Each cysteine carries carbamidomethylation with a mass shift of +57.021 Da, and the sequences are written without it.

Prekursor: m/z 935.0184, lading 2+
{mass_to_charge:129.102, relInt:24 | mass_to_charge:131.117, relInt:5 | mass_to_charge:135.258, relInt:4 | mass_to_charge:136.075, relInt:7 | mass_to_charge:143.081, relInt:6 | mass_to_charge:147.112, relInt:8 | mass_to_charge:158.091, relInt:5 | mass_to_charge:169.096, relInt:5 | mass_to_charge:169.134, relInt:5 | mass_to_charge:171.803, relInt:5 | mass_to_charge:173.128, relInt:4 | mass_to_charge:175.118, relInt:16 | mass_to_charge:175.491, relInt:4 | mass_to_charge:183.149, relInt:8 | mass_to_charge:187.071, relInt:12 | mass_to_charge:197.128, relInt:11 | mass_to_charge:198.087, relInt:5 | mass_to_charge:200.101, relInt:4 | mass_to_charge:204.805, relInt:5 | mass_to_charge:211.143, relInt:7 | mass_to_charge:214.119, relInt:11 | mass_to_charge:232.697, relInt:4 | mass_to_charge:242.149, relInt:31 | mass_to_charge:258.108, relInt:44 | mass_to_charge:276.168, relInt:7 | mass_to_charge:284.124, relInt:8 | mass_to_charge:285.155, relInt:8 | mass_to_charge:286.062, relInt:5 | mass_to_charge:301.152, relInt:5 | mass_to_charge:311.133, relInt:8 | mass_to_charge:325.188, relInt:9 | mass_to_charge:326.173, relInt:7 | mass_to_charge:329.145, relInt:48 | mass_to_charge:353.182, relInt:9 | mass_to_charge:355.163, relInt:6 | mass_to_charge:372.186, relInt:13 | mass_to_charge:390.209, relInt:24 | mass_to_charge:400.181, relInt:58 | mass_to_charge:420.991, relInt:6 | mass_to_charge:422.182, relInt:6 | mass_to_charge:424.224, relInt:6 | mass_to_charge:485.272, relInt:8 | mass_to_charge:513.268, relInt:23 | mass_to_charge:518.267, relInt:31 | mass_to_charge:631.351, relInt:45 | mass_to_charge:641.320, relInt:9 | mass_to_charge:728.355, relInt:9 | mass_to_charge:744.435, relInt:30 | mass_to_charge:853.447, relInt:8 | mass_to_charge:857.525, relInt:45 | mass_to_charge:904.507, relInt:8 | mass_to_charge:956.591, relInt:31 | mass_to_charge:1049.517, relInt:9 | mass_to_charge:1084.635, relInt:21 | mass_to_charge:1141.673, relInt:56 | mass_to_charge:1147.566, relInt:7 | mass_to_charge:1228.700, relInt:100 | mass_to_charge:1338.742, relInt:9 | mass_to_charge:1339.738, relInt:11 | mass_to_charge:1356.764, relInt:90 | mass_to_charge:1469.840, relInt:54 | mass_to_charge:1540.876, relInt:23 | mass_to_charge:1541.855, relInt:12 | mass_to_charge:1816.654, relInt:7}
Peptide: DAAAALQSGQVLLLQNTR [0.99]
Formula: C79H137N25O27 | Error: +5.7 ppm | Share of listed intensity explained: 80% | Cleavages seen: 16 of 17 | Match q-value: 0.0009 | Protein: Phosphoglycerate kinase (pgk, E6MEK8) | Neutral mass: 1868.022 Da | Order not fixed by the main ion series: D1-A2
Fragment annotation:
{mass_to_charge:129.102, relInt:24, ann:unknown | mass_to_charge:131.117, relInt:5, ann:unknown | mass_to_charge:135.258, relInt:4, ann:unknown | mass_to_charge:136.075, relInt:7, ann:unknown | mass_to_charge:143.081, relInt:6, ann:internal-AA | mass_to_charge:147.112, relInt:8, ann:unknown | mass_to_charge:158.091, relInt:5, ann:y1-NH3 | mass_to_charge:169.096, relInt:5, ann:unknown | mass_to_charge:169.134, relInt:5, ann:unknown | mass_to_charge:171.803, relInt:5, ann:unknown | mass_to_charge:173.128, relInt:4, ann:unknown | mass_to_charge:175.118, relInt:16, ann:y1 | mass_to_charge:175.491, relInt:4, ann:unknown | mass_to_charge:183.149, relInt:8, ann:unknown | mass_to_charge:187.071, relInt:12, ann:b2 | mass_to_charge:197.128, relInt:11, ann:unknown | mass_to_charge:198.087, relInt:5, ann:unknown | mass_to_charge:200.101, relInt:4, ann:unknown | mass_to_charge:204.805, relInt:5, ann:unknown | mass_to_charge:211.143, relInt:7, ann:unknown | mass_to_charge:214.119, relInt:11, ann:internal-AAA | mass_to_charge:232.697, relInt:4, ann:unknown | mass_to_charge:242.149, relInt:31, ann:internal-LQ | mass_to_charge:258.108, relInt:44, ann:b3 | mass_to_charge:276.168, relInt:7, ann:y2 | mass_to_charge:284.124, relInt:8, ann:unknown | mass_to_charge:285.155, relInt:8, ann:internal-GQV | mass_to_charge:286.062, relInt:5, ann:unknown | mass_to_charge:301.152, relInt:5, ann:a4 | mass_to_charge:311.133, relInt:8, ann:b4-H2O | mass_to_charge:325.188, relInt:9, ann:unknown | mass_to_charge:326.173, relInt:7, ann:unknown | mass_to_charge:329.145, relInt:48, ann:b4 | mass_to_charge:353.182, relInt:9, ann:unknown | mass_to_charge:355.163, relInt:6, ann:unknown | mass_to_charge:372.186, relInt:13, ann:a5 | mass_to_charge:390.209, relInt:24, ann:y3 | mass_to_charge:400.181, relInt:58, ann:b5 | mass_to_charge:420.991, relInt:6, ann:unknown | mass_to_charge:422.182, relInt:6, ann:unknown | mass_to_charge:424.224, relInt:6, ann:unknown | mass_to_charge:485.272, relInt:8, ann:a6 | mass_to_charge:513.268, relInt:23, ann:b6 | mass_to_charge:518.267, relInt:31, ann:y4 | mass_to_charge:631.351, relInt:45, ann:y5 | mass_to_charge:641.320, relInt:9, ann:b7 | mass_to_charge:728.355, relInt:9, ann:b8 | mass_to_charge:744.435, relInt:30, ann:y6 | mass_to_charge:853.447, relInt:8, ann:unknown | mass_to_charge:857.525, relInt:45, ann:y7 | mass_to_charge:904.507, relInt:8, ann:unknown | mass_to_charge:956.591, relInt:31, ann:y8 | mass_to_charge:1049.517, relInt:9, ann:unknown | mass_to_charge:1084.635, relInt:21, ann:y9 | mass_to_charge:1141.673, relInt:56, ann:y10 | mass_to_charge:1147.566, relInt:7, ann:unknown | mass_to_charge:1228.700, relInt:100, ann:y11 | mass_to_charge:1338.742, relInt:9, ann:y12-H2O | mass_to_charge:1339.738, relInt:11, ann:y12-NH3 | mass_to_charge:1356.764, relInt:90, ann:y12 | mass_to_charge:1469.840, relInt:54, ann:y13 | mass_to_charge:1540.876, relInt:23, ann:y14 | mass_to_charge:1541.855, relInt:12, ann:unknown | mass_to_charge:1816.654, relInt:7, ann:unknown}

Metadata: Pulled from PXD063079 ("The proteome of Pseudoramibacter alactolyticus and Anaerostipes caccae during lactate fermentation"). Species in the dataset: Anaerostipes caccae and Pseudoramibacter alactolyticus. The sample: material: cells; time: mid-exponential phase. The enzyme used for digestion was trypsin. Recorded with HCD fragmentation (instrument: Q Exactive).